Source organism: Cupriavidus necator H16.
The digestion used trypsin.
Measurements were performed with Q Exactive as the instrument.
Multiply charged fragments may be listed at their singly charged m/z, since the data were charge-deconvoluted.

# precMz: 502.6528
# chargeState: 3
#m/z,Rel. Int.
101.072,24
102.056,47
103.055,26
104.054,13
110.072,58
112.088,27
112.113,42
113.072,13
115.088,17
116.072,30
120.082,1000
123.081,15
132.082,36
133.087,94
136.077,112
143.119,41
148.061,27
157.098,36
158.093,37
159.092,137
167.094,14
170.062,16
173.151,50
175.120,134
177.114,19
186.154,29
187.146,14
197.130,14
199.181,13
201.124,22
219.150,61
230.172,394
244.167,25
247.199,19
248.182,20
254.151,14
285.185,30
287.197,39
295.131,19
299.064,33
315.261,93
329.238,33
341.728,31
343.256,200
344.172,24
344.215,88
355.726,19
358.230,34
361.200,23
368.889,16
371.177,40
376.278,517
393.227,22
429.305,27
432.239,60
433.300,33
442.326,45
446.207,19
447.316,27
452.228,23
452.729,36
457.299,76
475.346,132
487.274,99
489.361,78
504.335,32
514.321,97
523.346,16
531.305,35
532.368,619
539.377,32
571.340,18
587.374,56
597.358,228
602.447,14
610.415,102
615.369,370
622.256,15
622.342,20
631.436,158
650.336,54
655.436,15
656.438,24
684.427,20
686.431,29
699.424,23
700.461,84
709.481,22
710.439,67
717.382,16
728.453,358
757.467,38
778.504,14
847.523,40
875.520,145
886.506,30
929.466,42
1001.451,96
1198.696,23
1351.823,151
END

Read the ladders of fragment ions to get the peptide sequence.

Converting the precursor at m/z 502.6528 (3+) to neutral mass gives 1504.937 Da.

Reading from the C-terminal end, the y series starts at water plus a proton (19.018):
y1 376.278: +357.260 = K(+229.16)
y2 475.346: +99.068 = V
y3 532.368: +57.022 = G
y4 631.436: +99.068 = V
y5 778.504: +147.068 = F
Intact peptide (MH+) less the final y ion: 727.44 = a gap, left open

The b series is read from the N-terminus and starts from a proton (1.007):
b1 344.215: +343.208 = N with the terminal +229.16
b2 457.299: +113.084 = L/I
b3 514.321: +57.022 = G
b4 615.369: +101.048 = T
b5 728.453: +113.084 = L/I
b6 875.520: +147.067 = F

The match is (+229.16)-NIGTLFVGVK(+229.16) (calculated mass 1504.938 Da). Caveat: nothing in these steps tells L from I.

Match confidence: secure
Matched peaks:
120.082 → Imm-F
157.098 → internal-VG
230.172 → intact tag
344.215 → b1
376.278 → y1
429.305 → a2
457.299 → b2
475.346 → y2
514.321 → b3
532.368 → y3
587.374 → a4
597.358 → b4-H2O
615.369 → b4
631.436 → y4
700.461 → a5
710.439 → b5-H2O
728.453 → b5
778.504 → y5
847.523 → a6
875.520 → b6